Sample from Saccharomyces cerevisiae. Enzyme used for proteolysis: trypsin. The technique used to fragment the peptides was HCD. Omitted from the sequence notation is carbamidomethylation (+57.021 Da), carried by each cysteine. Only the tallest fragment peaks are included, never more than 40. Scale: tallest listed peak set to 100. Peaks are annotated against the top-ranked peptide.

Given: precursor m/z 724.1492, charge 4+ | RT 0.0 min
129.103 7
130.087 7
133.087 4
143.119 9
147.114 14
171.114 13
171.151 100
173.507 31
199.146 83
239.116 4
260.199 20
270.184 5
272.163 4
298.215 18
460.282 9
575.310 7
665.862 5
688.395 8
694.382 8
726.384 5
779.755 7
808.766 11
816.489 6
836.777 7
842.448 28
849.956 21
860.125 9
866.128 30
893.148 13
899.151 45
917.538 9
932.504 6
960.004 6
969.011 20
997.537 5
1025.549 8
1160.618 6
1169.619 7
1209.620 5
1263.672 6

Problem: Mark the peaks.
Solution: y1-H2O at 129.103, y1-NH3 at 130.087, int(VA-CO) at 143.119, y1 at 147.114, int(VA) at 171.114, a2 at 171.151, b2 at 199.146, int(HT) at 239.116, y2 at 260.199, int(VVA) at 270.184, int(VAT) at 272.163, b3 at 298.215, y4 at 460.282, y5 at 575.310, y6 at 688.395, y12^2+ at 694.382, y21^3+ at 779.755, y22^3+ at 808.766, y7 at 816.489, y23^3+ at 842.448, y15^2+ at 849.956, y24^3+ at 866.128, y25^3+ at 899.151, y8 at 917.538, y17-H2O^2+ at 960.004, y17^2+ at 969.011, y18^2+ at 1025.549, y10 at 1160.618

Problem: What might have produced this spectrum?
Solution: VVVATSSSLLHTPVDLNNETKLDAEIK
Assignment confidence: 0.99